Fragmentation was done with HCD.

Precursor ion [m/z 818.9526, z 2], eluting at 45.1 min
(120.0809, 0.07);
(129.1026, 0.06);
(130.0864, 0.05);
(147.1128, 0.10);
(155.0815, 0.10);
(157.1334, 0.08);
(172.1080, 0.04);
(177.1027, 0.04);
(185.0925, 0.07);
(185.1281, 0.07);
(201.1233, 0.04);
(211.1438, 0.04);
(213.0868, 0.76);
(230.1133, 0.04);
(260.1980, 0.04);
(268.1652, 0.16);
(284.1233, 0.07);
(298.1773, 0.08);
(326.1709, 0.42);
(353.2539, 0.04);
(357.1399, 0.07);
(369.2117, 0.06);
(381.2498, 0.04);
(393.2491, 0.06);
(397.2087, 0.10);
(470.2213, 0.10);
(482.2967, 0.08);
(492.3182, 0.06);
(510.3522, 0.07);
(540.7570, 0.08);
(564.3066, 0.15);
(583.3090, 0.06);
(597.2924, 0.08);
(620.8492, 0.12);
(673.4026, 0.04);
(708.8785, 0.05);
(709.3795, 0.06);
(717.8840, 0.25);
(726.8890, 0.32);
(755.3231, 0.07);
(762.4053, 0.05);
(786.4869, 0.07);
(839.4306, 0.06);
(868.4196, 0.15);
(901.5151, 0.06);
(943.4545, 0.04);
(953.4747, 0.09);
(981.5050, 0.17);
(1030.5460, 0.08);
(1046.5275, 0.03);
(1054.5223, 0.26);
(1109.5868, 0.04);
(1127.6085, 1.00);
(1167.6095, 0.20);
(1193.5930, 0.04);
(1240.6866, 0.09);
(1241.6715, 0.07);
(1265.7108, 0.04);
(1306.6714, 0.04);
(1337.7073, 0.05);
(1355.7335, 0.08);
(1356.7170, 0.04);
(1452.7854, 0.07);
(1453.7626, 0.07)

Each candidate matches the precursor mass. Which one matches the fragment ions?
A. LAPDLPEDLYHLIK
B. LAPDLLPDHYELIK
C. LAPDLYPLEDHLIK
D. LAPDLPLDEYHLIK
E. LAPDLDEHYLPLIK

A fits best.

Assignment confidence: almost certain
Ions assigned: 147.1128 y1; 260.1980 y2; 673.4026 y5; 786.4869 y6; 901.5151 y7; 1030.5460 y8; 1127.6085 y9; 564.3066 y9^2+; 1240.6866 y10; 620.8492 y10^2+; 1355.7335 y11; 1452.7854 y12; 726.8890 y12^2+; 762.4053 y13^2+; 185.1281 b2; 397.2087 b4; 129.1026 y1-H2O; 130.0864 y1-NH3; 1109.5868 y9-H2O; 1337.7073 y11-H2O; 717.8840 y12-H2O^2+; 157.1334 a2; 369.2117 a4; 185.0925 int(PD-CO); 211.1438 int(LP); 213.0868 int(PD); 284.1233 int(APD); 326.1709 int(PDL)